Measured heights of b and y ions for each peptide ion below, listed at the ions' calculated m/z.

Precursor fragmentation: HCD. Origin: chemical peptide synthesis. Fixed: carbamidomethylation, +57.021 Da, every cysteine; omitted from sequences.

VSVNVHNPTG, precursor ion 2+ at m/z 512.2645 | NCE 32
177.087 12 y2
187.108 100 b2
274.140 45 y3
286.176 4 b3
318.677 4 b6++
375.698 16 b7++
388.183 24 y4
400.219 19 b4
499.287 7 b5
525.242 64 y5
636.346 12 b6
738.353 57 y7
750.389 41 b7
837.421 55 y8
924.453 85 y9

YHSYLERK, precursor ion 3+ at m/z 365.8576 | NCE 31
147.113 32 y1
152.111 21 y2++
273.174 10 y4++
301.130 79 b2
303.214 32 y2
354.706 7 y5++
388.162 49 b3
398.222 27 y6++
432.257 100 y3
466.751 51 y7++
475.230 8 b7++
545.341 80 y4
551.225 6 b4
708.404 26 y5
795.436 52 y6

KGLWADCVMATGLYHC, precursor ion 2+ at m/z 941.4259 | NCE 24
316.107 75 y2
479.171 25 y3
852.405 100 b15++
1566.744 50 b14

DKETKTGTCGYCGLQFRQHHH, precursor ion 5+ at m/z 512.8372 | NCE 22
156.077 10 y1
244.129 3 b2
330.499 3 y7+++
368.193 3 y8+++
373.172 3 b3
387.200 4 y9+++
431.215 9 y6++
440.544 15 y10+++
467.864 1 b12+++
474.219 7 b4
495.244 45 y7++
511.235 3 b9++
539.745 54 b10++
551.786 13 y8++
580.297 100 y9++
621.277 31 b11++
660.312 87 y10++
701.292 3 b12++
729.803 16 b13++
741.844 3 y11++
770.355 3 y12++

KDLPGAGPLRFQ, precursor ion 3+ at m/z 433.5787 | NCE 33
147.076 15 y1
227.637 1 b4++
244.129 7 b2
256.147 3 b5++
291.666 4 b6++
294.145 10 y2
320.177 1 b7++
330.695 100 y5++
357.213 25 b3
359.206 13 y6++
423.235 2 y8++
450.246 28 y3
471.761 2 y9++
503.296 1 b10++
511.287 58 b5
563.330 55 y4
582.325 9 b6
639.346 9 b7
660.383 41 y5
717.404 21 y6
788.441 2 y7
845.463 3 y8

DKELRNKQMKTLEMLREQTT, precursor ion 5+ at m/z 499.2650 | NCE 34
120.066 100 y1
221.113 12 y2
244.129 12 b2
321.682 3 b5++
373.172 11 b3
378.704 2 b6++
424.568 11 b10+++
442.751 11 b7++
458.250 13 b11+++
486.256 4 b4
494.255 2 y12+++
495.945 14 b12+++
506.780 13 b8++
538.959 22 b13+++
572.301 20 b9++
582.639 6 b14+++
636.348 18 b10++
642.357 3 b5
672.368 5 b16+++
686.872 10 b11++
715.382 9 b17+++
743.414 7 b12++
747.400 2 y6
758.068 9 b18+++
807.935 6 b13++
873.456 3 b14++
884.495 3 b7
1012.553 2 b8

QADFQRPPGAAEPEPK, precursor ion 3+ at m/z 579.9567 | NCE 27
147.113 3 y1
200.103 13 b2
235.634 2 y4++
244.166 71 y2
315.130 4 b3
335.674 1 y6++
371.193 1 y7++
448.230 5 y9++
462.198 5 b4
470.261 41 y4
496.756 26 y10++
574.807 100 y11++
599.304 5 y5
634.805 2 b12++
638.836 97 y12++
670.341 11 y6
712.370 42 y13++
741.378 6 y7
746.358 2 b6
747.852 1 b14++
769.884 78 y14++
796.379 1 b15++
798.399 10 y8
805.402 21 y15++
895.452 9 y9
992.505 9 y10
1268.602 1 b12

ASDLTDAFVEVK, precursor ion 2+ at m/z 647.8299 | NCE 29
147.113 15 y1
159.076 18 b2
246.181 19 y2
274.103 80 b3
375.224 21 y3
387.187 12 b4
454.740 2 y8++
474.292 15 y4
488.235 8 b5
511.282 2 y9++
621.361 19 y5
674.299 2 b7
692.398 26 y6
807.425 56 y7
821.368 2 b8
908.472 100 y8
1021.556 21 y9
1136.583 21 y10
1223.615 2 y11